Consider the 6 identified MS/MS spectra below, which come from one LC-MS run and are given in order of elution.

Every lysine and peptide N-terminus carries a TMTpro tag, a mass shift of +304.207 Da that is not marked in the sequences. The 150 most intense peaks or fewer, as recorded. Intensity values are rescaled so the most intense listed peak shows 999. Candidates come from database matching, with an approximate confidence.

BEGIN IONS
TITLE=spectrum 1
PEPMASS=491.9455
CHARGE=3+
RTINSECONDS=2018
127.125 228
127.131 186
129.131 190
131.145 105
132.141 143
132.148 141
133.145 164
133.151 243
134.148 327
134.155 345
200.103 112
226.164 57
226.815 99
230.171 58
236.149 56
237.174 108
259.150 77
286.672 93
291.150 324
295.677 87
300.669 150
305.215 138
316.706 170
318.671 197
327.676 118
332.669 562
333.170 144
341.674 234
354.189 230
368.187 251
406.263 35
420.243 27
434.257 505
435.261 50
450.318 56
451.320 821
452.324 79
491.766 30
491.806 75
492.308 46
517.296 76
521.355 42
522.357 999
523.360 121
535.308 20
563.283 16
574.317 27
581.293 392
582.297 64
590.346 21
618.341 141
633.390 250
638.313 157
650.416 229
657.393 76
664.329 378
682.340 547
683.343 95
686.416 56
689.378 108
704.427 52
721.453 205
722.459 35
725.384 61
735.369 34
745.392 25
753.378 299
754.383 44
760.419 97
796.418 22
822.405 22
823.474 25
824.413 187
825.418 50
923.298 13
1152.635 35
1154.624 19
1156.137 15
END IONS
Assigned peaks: y1 +K = 451.32 | y1++ = 226.16 | y2 +A = 522.36 | y3 +Q = 650.42 | y4 +A = 721.45 | b1 +E = 434.26 | b2 +M[Oxidation] = 581.29 | b3 +T = 682.34 | b4 +A = 753.38 | b5 +A = 824.41 | y3-NH3 = 633.39 | y4-NH3 = 704.43 | b2-CH4SO = 517.30 | b2-H2O = 563.28 | b3-CH4SO = 618.34 | b3-H2O = 664.33 | b4-CH4SO = 689.38 | b4-H2O = 735.37 | b5-CH4SO = 760.42 | a1 = 406.26 | a4 = 725.38 | a5 = 796.42 | internal AQ = 200.10 | tag ion = 305.22 | reporter = 127.13 | reporter = 127.13 | reporter = 129.13 | reporter = 131.15 | reporter = 132.14 | reporter = 132.15 | reporter = 133.15 | reporter = 133.15 | reporter = 134.15 | reporter = 134.16 | b1 M+1 = 435.26 | y1 M+1 = 452.32 | y2 M+1 = 523.36 | b2 M+1 = 582.30 | b3 M+1 = 683.34 | y4 M+1 = 722.46 | b4 M+1 = 754.38 | b5 M+1 = 825.42
Candidate: EM[Oxidation]TAAQAK
Confidence: very strong
Modifications: oxidation on M2
Theoretical neutral mass: 1472.8154 Da
Error: -0.5 ppm
Share of listed intensity explained: 69%
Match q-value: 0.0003

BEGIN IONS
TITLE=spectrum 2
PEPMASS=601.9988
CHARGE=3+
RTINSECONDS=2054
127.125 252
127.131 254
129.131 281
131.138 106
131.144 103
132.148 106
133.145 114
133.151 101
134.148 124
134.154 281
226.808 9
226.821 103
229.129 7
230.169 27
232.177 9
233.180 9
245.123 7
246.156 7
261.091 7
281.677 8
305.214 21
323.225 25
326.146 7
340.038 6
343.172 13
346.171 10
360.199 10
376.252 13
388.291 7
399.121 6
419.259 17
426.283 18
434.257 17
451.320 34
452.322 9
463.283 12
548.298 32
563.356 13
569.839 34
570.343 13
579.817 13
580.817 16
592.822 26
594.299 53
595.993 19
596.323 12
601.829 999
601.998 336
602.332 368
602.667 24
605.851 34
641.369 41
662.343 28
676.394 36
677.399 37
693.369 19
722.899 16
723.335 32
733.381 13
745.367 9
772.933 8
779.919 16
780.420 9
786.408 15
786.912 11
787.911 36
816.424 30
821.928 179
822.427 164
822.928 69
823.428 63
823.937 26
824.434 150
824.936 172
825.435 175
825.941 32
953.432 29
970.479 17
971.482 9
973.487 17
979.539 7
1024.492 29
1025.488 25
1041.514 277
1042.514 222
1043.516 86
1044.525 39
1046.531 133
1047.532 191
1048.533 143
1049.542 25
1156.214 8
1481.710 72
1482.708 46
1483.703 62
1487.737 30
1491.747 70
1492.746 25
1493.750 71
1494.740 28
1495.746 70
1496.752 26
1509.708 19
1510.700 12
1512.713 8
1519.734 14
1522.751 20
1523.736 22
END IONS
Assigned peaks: y2 +AR = 246.16 | y3 +N = 360.20 | y5 +AY = 594.30 | y6 +E = 723.34 | y8 +TE = 953.43 | y9++ +K = 693.37 | b1 +N = 419.26 | b2++ +K = 426.28 | b5++ +TEE = 605.85 | b6++ +A = 641.37 | b7++ +Y = 722.90 | b8++ +N = 779.92 | y2-NH3 = 229.13 | y3-NH3 = 343.17 | precursor-H2O+++ = 595.99 | precursor+++ = 602.00 | tag ion = 305.21 | reporter = 127.13 | reporter = 127.13 | reporter = 129.13 | reporter = 131.14 | reporter = 131.14 | reporter = 132.15 | reporter = 133.15 | reporter = 133.15 | reporter = 134.15 | reporter = 134.15 | precursor-H2O+++ M+1 = 596.32 | precursor+++ M+1 = 602.33 | precursor+++ M+2 = 602.67 | b8++ M+1 = 780.42
Candidate: NKTEEAYNAR
Confidence: strong
Modifications: only the fixed ones
Theoretical neutral mass: 1802.9772 Da
Error: -1.5 ppm
Share of listed intensity explained: 38%
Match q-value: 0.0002

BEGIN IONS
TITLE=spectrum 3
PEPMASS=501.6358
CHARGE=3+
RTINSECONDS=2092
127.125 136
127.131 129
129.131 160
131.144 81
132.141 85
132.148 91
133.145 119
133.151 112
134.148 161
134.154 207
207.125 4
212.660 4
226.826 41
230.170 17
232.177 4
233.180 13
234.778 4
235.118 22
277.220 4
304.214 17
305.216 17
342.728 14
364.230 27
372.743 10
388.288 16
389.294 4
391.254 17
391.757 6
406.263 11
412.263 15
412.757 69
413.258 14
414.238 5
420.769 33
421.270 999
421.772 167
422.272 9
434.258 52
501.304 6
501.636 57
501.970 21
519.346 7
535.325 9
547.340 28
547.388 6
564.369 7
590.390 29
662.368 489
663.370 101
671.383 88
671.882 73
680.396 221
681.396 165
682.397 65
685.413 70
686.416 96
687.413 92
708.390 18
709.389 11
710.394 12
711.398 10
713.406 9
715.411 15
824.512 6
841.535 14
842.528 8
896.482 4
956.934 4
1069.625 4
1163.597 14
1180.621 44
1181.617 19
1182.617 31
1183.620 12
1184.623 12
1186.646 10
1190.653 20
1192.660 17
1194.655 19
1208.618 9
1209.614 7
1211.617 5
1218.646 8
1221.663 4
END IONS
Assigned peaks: y2++ +KR = 304.21 | y3++ +H = 372.74 | y4 +P = 841.54 | y4++ = 421.27 | y6++ +LD = 535.33 | b1 +E = 434.26 | b2 +L = 547.34 | b3 +D = 662.37 | b5 +PH = 896.48 | y2-NH3 = 590.39 | y3-NH3++ = 364.23 | y4-NH3 = 824.51 | y4-NH3++ = 412.76 | a1 = 406.26 | a2 = 519.35 | precursor+++ = 501.64 | internal PH-CO = 207.13 | internal PH = 235.12 | tag ion = 305.22 | reporter = 127.13 | reporter = 127.13 | reporter = 129.13 | reporter = 131.14 | reporter = 132.14 | reporter = 132.15 | reporter = 133.15 | reporter = 133.15 | reporter = 134.15 | reporter = 134.15 | y4-NH3++ M+1 = 413.26 | y4++ M+1 = 421.77 | y4++ M+2 = 422.27 | precursor+++ M+1 = 501.97 | b3 M+1 = 663.37
Candidate: ELDPHKR
Confidence: strong
Modifications: only the fixed ones
Theoretical neutral mass: 1501.8862 Da
Error: -0.4 ppm
Share of listed intensity explained: 71%
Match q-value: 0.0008

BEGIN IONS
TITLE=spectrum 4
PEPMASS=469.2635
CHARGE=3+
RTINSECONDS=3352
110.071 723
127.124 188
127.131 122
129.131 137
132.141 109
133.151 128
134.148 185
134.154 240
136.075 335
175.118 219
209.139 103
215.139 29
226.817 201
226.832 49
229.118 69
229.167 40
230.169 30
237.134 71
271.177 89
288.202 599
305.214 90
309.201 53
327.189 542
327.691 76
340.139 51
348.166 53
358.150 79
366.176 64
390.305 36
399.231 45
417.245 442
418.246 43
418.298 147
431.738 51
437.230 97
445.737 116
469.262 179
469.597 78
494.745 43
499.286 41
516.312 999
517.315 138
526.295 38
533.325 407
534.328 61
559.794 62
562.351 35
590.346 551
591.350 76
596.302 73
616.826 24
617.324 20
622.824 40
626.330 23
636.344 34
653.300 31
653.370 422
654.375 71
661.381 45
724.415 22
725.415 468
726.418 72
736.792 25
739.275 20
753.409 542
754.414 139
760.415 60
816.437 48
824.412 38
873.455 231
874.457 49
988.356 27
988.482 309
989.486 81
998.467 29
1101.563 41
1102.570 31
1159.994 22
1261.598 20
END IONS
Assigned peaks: y1 +R = 175.12 | y2 +I = 288.20 | y3 +E = 417.25 | y4 +V = 516.31 | y5 +H = 653.37 | y5++ = 327.19 | y6 +Y = 816.44 | y7 +G = 873.46 | y7++ = 437.23 | y8 +D = 988.48 | y8++ = 494.75 | b1 +L = 418.30 | b2 +D = 533.33 | b3 +G = 590.35 | b4 +Y = 753.41 | b5++ +H = 445.74 | b7++ +VE = 559.79 | y2-NH3 = 271.18 | y3-H2O = 399.23 | y4-NH3 = 499.29 | y5-NH3 = 636.34 | a1 = 390.31 | a3 = 562.35 | a4 = 725.42 | precursor+++ = 469.26 | internal HV-CO = 209.14 | internal VE = 229.12 | internal HV = 237.13 | internal HVE-H2O = 348.17 | internal GYH = 358.15 | internal HVE = 366.18 | imm H = 110.07 | imm Y = 136.08 | tag ion = 305.21 | reporter = 127.12 | reporter = 127.13 | reporter = 129.13 | reporter = 132.14 | reporter = 133.15 | reporter = 134.15 | reporter = 134.15 | y5++ M+1 = 327.69 | y3 M+1 = 418.25 | precursor+++ M+1 = 469.60 | y4 M+1 = 517.32 | b2 M+1 = 534.33 | b3 M+1 = 591.35 | y5 M+1 = 654.38 | a4 M+1 = 726.42 | b4 M+1 = 754.41 | y7 M+1 = 874.46 | y8 M+1 = 989.49
Candidate: LDGYHVEIR
Confidence: very strong
Modifications: only the fixed ones
Theoretical neutral mass: 1404.7686 Da
Error: +0.0 ppm
Share of listed intensity explained: 90%
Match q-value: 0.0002

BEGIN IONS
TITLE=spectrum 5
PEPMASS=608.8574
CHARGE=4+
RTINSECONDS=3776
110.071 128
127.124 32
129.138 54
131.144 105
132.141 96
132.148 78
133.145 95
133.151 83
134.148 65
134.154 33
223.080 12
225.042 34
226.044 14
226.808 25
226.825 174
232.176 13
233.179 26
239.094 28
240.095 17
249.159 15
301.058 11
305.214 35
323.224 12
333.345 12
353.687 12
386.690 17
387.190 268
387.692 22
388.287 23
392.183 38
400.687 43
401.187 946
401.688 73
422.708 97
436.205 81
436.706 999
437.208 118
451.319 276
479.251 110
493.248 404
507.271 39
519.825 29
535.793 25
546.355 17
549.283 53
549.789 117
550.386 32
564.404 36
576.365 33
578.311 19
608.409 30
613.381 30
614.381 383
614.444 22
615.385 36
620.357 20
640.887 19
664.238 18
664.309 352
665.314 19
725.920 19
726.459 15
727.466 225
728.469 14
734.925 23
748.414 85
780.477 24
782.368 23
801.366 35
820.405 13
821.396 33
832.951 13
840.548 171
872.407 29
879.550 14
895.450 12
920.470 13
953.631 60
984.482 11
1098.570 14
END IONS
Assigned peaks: y1 +K = 451.32 | y2 +V = 550.39 | y11++ = 748.41 | b4++ = 519.83 | b5++ +L = 576.37 | b6++ +E = 640.89 | b8++ +TS = 734.93 | b8-H2O++ = 725.92 | tag ion = 305.21 | reporter = 127.12 | reporter = 129.14 | reporter = 131.14 | reporter = 132.14 | reporter = 132.15 | reporter = 133.15 | reporter = 133.15 | reporter = 134.15 | reporter = 134.15
Candidate: EKATLETSLDGEVK
Confidence: strong
Modifications: only the fixed ones
Theoretical neutral mass: 2431.3992 Da
Error: +0.5 ppm
Share of listed intensity explained: 17%
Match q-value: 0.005
Likely also present: EDDHAILIYK/3 at m/z 609.01, with b2 = 549.28 | y2 = 614.38 | b3 = 664.31 | y3 = 727.47 | b4 = 801.37 | y4 = 840.55 | b5 = 872.41 | y5 = 953.63 | b7 = 1098.57

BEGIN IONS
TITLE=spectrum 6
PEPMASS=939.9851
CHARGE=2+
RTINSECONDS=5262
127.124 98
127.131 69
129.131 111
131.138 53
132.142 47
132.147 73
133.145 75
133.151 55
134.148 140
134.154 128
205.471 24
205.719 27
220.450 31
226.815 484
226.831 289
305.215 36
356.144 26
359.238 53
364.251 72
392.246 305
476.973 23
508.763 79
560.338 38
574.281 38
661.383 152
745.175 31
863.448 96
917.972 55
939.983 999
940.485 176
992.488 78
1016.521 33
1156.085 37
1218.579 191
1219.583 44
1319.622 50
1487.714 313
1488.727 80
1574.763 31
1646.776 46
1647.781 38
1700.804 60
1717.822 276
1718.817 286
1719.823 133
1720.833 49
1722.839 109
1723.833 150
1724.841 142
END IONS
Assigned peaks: y3 +IAR = 359.24 | y7 = 863.45 | y8 +E = 992.49 | y10 +PE = 1218.58 | y11 +T = 1319.62 | y13 +PA = 1487.71 | b1 +S = 392.25 | b3 +PA = 560.34 | b4 +T = 661.38 | b7 +PEE = 1016.52 | a1 = 364.25 | precursor++ = 939.98 | internal PEE = 356.14 | tag ion = 305.22 | reporter = 127.12 | reporter = 127.13 | reporter = 129.13 | reporter = 131.14 | reporter = 132.14 | reporter = 132.15 | reporter = 133.15 | reporter = 133.15 | reporter = 134.15 | reporter = 134.15 | precursor++ M+1 = 940.49 | y10 M+1 = 1219.58 | y13 M+1 = 1488.73
Candidate: SPATPEEMLMEIAR
Confidence: strong
Modifications: only the fixed ones
Theoretical neutral mass: 1877.9552 Da
Error: +0.3 ppm
Share of listed intensity explained: 60%
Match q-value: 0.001

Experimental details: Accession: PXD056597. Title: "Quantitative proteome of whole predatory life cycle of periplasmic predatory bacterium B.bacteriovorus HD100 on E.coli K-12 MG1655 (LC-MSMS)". Species of origin: Bdellovibrio bacteriovorus HD100. Sample details: strain: HD100 and K-12 MG1655; material: cell pellet; genotype: wild type; medium: Ca/HEPES buffer. Digest: trypsin. The instrument used was Orbitrap Fusion Lumos.